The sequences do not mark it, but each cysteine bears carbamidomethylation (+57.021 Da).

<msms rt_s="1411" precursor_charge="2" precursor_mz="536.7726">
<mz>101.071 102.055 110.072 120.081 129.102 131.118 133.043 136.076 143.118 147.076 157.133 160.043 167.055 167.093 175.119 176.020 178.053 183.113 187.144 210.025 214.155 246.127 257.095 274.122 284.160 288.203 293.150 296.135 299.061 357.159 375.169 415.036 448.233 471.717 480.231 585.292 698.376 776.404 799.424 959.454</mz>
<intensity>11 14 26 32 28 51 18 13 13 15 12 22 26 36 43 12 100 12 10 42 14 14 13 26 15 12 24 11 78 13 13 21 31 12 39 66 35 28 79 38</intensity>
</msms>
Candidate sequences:
1) ICTLHCIR	very strong, 99%
PTMs: only the fixed ones; Formula: C44H77N15O12S2; Error: -1.0 ppm; Intensity explained: 44%; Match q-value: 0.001
Fragment ions: y1 175.119; y2 288.203; y3 448.233; y4 585.292; y4^2+ 293.150; y5 698.376; y6 799.424; y7 959.454; y7^2+ 480.231; b2 274.122; b3 375.169; y7-NH3^2+ 471.717; b3-H2O 357.159; a2 246.127; imm(H) 110.072; imm(C(cam)) 133.043

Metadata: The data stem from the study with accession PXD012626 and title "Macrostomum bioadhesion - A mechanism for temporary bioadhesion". Organism: Macrostomum lignano. The sample: strain: DV1; material: adhesive footprints. Digest: trypsin. Instrument used: Q Exactive. Fragmentation used: HCD.